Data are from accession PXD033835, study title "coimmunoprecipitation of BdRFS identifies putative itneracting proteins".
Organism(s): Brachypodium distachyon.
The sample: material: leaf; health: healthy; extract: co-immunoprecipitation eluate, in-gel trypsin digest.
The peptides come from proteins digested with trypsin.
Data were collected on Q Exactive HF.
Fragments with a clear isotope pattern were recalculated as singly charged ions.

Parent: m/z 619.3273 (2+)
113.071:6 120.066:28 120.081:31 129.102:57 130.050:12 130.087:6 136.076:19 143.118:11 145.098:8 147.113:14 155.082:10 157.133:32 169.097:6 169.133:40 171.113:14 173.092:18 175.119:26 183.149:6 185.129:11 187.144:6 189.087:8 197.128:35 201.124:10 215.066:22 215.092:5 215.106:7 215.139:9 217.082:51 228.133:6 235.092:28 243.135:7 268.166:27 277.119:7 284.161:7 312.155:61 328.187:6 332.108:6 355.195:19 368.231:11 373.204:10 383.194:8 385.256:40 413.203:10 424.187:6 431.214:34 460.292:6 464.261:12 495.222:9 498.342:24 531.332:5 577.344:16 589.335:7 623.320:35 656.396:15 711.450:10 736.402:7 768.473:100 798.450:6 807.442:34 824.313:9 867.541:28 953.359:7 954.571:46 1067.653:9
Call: AIKFEFAPVDT
Confidence in the match: 0.99
Mods: none; Elemental formula: C59H88N12O17; Calculated mass: 1236.6390 Da; Error: +0.8 ppm; Matched intensity: 33%; Bond coverage: 7 of 10; Measured neutral mass: 1236.640 Da; Termini: one end was not made by the enzyme; Residues the ladder does not order: A1-I2, K3-F4, P8-V9
Peak annotations: {"120.066": "y1", "120.081": "imm F", "157.133": "a2", "185.129": "b2", "217.082": "y2-H2O", "235.092": "y2", "268.166": "int APV", "312.155": "int PVD", "383.194": "int APVD", "413.203": "y4-H2O", "424.187": "int FEF", "431.214": "y4", "460.292": "b4", "495.222": "int FEFA", "589.335": "b5", "736.402": "b6", "807.442": "b7"}